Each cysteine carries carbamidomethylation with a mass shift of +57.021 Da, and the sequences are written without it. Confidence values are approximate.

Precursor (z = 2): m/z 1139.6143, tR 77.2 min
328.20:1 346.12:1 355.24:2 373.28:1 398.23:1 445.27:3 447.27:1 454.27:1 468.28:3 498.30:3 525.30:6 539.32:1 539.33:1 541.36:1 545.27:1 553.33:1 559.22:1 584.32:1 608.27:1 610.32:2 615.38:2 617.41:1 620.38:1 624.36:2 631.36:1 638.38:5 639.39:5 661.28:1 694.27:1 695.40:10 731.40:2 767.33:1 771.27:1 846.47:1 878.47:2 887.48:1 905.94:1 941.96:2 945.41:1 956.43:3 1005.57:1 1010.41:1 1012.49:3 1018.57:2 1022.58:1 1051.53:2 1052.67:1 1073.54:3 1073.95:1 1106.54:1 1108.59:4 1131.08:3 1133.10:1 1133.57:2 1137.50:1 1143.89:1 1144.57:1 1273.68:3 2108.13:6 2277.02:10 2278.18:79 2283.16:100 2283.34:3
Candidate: VAPSAVLGPNVSIGEGVTIGEGVR
How sure: probable, 90%
Formula: C99H168N28O33; Precursor error: -8.3 ppm; Intensity explained: 13%; Backbone bonds with an ion: 8 of 23; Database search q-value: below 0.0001; Protein match: Mannose-1-phosphate guanylyltransferase regulatory subunit alpha (GMPPA, E1BEN4); Position in protein: 295-318; Organism: Bos taurus; Precursor neutral mass: 2277.214 Da; Order taken from the database: V1-A2, P3-V6, P9-V11, S12-I13, G14-E15, G16-V17, T18-R24
Peak assignments:
* 525.30 = b6
* 620.38 = b7-H2O
* 638.38 = b7
* 695.40 = b8
* 731.40 = y7
* 887.48 = y9
* 1005.57 = b11
* 1073.54 = y11
* 1131.08 = p-NH3 2+
* 1273.68 = y13
* 2108.13 = y22

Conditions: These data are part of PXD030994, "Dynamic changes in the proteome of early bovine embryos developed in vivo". This one is from Bos taurus. The sample: strain: Holstein (donor dams); material: pooled embryos; setting: developed in vivo; time: blastocyst. The proteins were cleaved with trypsin. Instrument of acquisition: timsTOF Pro.